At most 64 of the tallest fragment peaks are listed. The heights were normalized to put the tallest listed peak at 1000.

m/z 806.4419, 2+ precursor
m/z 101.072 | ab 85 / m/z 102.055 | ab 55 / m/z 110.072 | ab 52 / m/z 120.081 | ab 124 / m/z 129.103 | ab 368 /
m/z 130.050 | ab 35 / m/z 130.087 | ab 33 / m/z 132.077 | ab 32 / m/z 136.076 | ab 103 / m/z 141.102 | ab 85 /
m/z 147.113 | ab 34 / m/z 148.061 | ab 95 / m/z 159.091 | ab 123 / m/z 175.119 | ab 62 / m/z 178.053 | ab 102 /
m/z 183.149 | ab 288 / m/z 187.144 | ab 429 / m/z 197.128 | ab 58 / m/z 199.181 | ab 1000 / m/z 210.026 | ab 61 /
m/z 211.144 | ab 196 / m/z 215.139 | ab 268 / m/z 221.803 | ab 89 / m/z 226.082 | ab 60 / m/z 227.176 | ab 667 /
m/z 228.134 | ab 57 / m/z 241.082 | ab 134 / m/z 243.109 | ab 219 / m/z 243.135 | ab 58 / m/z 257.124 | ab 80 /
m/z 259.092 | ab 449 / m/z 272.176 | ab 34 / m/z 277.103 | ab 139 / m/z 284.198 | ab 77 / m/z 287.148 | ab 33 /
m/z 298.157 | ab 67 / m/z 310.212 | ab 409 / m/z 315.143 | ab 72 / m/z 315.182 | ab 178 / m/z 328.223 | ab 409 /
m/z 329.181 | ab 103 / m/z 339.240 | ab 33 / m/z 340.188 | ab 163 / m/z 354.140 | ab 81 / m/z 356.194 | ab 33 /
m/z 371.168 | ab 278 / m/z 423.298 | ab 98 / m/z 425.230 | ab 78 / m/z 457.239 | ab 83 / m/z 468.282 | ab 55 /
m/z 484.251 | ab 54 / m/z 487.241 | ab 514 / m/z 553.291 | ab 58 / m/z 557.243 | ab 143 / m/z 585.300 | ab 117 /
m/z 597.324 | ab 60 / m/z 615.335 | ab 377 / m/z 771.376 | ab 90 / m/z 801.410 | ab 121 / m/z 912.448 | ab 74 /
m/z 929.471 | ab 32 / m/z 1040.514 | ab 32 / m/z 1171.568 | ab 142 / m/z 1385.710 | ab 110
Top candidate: LITINQQWKPIEE (high)
Modifications: none
Molecular formula: C74H118N18O22
Monoisotopic mass: 1610.8668 Da
Error: +1.5 ppm
Share of listed intensity explained: 80%
Cleavages seen: 9 of 12
Source protein: Normal mucosa of esophagus-specific gene 1 protein (NMES1, Q9C002)
Organism: Homo sapiens
Observed mass: 1610.869 Da
Matched peaks: y1 = 148.061; y2 = 277.103; y4 = 487.241; y5 = 615.335; y6 = 801.410; y7 = 929.471; y9 = 1171.568; y11 = 1385.710; b2 = 227.176; b3 = 328.223; y1-18 = 130.050; y2-18 = 259.092; y5-18 = 597.324; y7-17 = 912.448; y8-17 = 1040.514; b3-18 = 310.212; b4-18 = 423.298; a2 = 199.181; internal PI-28 = 183.149; internal IT-28 = 187.144; internal IT-18 = 197.128; internal PI = 211.144; internal IT = 215.139; internal IN = 228.134; internal NQ = 243.109; internal IE = 243.135; internal QQ = 257.124; internal QW-28 = 287.148; internal QW = 315.143; internal WK = 315.182; internal TIN = 329.181; internal KPI = 339.240; internal PIE = 340.188; internal INQ = 356.194; internal NQQ = 371.168; internal TINQ = 457.239; internal KPIE = 468.282; internal INQQ = 484.251; internal NQQW = 557.243; immonium Q = 101.072; immonium E = 102.055; immonium W = 159.091

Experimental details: Sample from Homo sapiens. Sample conditions: material: colon tissue; method: LC-MS/MS, Q Exactive HF. Peptide fragmentation: HCD.